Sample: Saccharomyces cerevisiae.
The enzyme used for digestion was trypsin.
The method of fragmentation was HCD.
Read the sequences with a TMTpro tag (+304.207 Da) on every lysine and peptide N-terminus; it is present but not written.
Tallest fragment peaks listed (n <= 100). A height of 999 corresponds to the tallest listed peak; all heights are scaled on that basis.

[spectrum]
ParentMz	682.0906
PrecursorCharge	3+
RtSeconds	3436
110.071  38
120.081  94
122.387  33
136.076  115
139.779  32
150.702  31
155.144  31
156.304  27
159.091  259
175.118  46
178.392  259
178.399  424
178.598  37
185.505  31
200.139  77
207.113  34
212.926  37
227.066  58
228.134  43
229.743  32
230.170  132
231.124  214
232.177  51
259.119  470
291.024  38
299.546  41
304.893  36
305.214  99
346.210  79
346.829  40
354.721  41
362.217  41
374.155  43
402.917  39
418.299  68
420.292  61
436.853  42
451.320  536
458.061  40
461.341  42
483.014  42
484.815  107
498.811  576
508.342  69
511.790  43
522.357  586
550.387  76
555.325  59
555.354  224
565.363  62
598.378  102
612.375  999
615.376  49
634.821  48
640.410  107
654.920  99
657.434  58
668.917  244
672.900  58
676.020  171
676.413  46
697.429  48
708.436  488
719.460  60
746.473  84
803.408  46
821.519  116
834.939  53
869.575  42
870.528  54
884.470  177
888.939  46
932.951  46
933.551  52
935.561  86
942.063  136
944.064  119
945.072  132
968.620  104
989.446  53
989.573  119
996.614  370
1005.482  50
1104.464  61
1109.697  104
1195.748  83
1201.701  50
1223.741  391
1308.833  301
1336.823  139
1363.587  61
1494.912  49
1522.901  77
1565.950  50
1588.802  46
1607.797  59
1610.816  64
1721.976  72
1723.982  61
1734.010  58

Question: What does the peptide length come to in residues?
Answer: Length: 12 residues.

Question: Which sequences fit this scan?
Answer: RPVPLEINIWAK (99%)

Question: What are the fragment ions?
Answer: y1 +K (451.320), y2 +A (522.357), y3 +W (708.436), y3++ (354.721), y4 +I (821.519), y5 +N (935.561), b3 +RPV (657.434), b6 +PLE (996.614), b6++ (498.811), b7 +I (1109.697), b7++ (555.354), b8 +N (1223.741), b8++ (612.375), b9 +I (1336.823), b9++ (668.917), b10 +W (1522.901), y3-NH3++ (346.210), b3-NH3 (640.410), a6 (968.620), a8 (1195.748), a9 (1308.833), a10 (1494.912), p-NH3+++ (676.413), internal IN-CO (200.139), internal IN (228.134), Imm-W (159.091), whole tag (305.214)